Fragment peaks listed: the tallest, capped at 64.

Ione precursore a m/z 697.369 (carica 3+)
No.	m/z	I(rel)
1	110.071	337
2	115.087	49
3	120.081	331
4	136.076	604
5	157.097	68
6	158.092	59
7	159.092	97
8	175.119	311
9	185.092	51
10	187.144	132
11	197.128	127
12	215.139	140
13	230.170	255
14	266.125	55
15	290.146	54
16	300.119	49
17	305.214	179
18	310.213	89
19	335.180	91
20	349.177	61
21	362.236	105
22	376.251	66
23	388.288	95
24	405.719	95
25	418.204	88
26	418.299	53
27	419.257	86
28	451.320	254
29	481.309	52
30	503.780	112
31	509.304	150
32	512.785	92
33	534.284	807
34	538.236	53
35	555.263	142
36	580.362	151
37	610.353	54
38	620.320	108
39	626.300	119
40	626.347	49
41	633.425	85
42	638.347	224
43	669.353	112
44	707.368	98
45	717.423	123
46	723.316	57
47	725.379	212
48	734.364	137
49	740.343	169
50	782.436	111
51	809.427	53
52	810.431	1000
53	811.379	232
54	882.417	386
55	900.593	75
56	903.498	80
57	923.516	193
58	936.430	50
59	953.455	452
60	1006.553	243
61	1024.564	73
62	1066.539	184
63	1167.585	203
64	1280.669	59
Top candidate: (tmtpro)-NDYLLTLAAANAHQDR
Chance of being right: 99%
Calculated mass: 2089.0877 Da
Taxon: Homo sapiens
Stretches of unproven order: Y3-L4
Interpreted peaks: 175.119 y1+, 290.146 y2+, 418.204 y3+, 555.263 y4+, 626.300 y5+, 740.343 y6+, 811.379 y7+, 882.417 y8+, 953.455 y9+, 1066.539 y10+, 1167.585 y11+, 1280.669 y12+, 419.257 b1+, 534.284 b2+, 810.431 b4+, 923.516 b5+, 1024.564 b6+, 158.092 y1-NH3+, 538.236 y4-NH3+, 723.316 y6-NH3+, 936.430 y9-NH3+, 1006.553 b6-H2O+, 669.353 a3+, 782.436 a4+, 187.144 internal LT-CO, 197.128 internal LT-H2O, 215.139 internal LT, 266.125 internal HQ, 110.071 imm(H), 136.076 imm(Y), 305.214 tag ion

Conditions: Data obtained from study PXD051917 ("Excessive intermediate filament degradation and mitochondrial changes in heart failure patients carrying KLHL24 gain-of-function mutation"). Material from Homo sapiens was analysed. Enzyme used for proteolysis: trypsin. Setup: Orbitrap Exploris 480, HCD.